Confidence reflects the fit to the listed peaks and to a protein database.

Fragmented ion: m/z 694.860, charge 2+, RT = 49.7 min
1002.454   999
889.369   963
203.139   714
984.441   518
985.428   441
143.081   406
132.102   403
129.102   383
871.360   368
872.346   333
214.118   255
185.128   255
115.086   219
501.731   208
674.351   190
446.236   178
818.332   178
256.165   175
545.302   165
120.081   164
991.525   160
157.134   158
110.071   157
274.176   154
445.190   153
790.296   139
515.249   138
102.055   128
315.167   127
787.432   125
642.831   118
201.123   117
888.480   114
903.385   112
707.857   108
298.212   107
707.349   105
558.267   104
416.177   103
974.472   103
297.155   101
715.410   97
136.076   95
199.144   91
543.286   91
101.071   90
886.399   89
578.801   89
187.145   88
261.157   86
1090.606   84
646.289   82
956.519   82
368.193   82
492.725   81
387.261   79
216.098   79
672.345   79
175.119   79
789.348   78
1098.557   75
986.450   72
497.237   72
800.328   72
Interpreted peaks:
* 1002.454 = b(10)
* 889.369 = b(9)
* 203.139 = y(2)
* 984.441 = b(10)-H2O
* 985.428 = b(10)-NH3
* 143.081 = internal AA
* 132.102 = y(1)
* 871.360 = b(9)-H2O
* 872.346 = b(9)-NH3
* 214.118 = b(2)
* 185.128 = y(2)-H2O
* 115.086 = internal AA-CO
* 818.332 = b(8)
* 256.165 = y(3)-H2O
* 274.176 = y(3)
* 515.249 = b(5)
* 102.055 = imm E
* 315.167 = b(3)
* 298.212 = internal AII
* 416.177 = internal NTAE
* 297.155 = b(3)-H2O
* 646.289 = b(6)
* 368.193 = b(4)-H2O
* 387.261 = y(4)
* 216.098 = internal NT
* 497.237 = b(5)-H2O
* 800.328 = b(8)-H2O
Candidates, best first:
  VNTAEMGDAIIAAL	near certain, 99%
Formula: C59H101N15O21S
Share of listed intensity explained: 63%
Cleavages seen: 10 of 13
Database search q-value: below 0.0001
From protein: 3-isopropylmalate dehydrogenase (leuB, B2UQ84)
Organism: Akkermansia muciniphila
Neutral mass: 1387.705 Da
Apparently also in the isolation window: AKREAEELSAAQEVAAKISGLTVDLTLEVGQGGK, 5+, precursor 694.58. Ions: y(3) 261.157, y(5) 446.236, y(6) 545.302, y(7) 674.351, y(8) 787.432, y(9) 888.480

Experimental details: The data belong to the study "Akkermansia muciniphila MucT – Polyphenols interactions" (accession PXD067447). The sample is from Akkermansia muciniphila ATCC BAA-835. Cleavage enzyme: trypsin. The peptide ions were fragmented by HCD; the mass spectrometer was Orbitrap Exploris 480.